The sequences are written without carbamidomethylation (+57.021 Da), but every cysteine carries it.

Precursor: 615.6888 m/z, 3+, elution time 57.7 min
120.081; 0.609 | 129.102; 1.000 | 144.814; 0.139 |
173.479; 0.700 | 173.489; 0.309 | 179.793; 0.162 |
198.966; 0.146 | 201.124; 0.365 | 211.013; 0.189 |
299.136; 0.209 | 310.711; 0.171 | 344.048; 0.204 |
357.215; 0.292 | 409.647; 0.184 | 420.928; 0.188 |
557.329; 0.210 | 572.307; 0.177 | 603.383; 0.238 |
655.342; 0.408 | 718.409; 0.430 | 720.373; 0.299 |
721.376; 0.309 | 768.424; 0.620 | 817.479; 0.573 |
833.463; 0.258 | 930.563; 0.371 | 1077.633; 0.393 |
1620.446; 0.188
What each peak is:
y5+	603.383
y6+ +D	718.409
y7+ +V	817.479
y8+ +L	930.563
y9+ +F	1077.633
b3+ +DLK	357.215
b6+ +PSN	655.342
b7+ +I	768.424
y1-H2O+	129.102
a2+	201.124
internal PSN	299.136
Imm-F	120.081
Interpretation: DLKPSNIFLVDTKQVK
Probability correct: 90%
Other possibilities: none found
PTMs: none
Molecular formula: C84H141N21O25
Matched intensity: 59%
Bond coverage: 7 of 15
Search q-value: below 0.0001
Organism: Homo sapiens
Precursor neutral mass: 1844.045 Da
Order not fixed by the main ion series: D1-K3, P4-N6, T12-K16

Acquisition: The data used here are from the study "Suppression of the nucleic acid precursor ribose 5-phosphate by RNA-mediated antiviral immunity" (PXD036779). The sample comes from Homo sapiens. Conditions of this sample: strain: HEK293 (PKR suppressed); material: cells; time: 48 h after transfection; extract: GFP-Trap pull-down, tryptic digest. Digestion was done with trypsin. MS used: Orbitrap Fusion.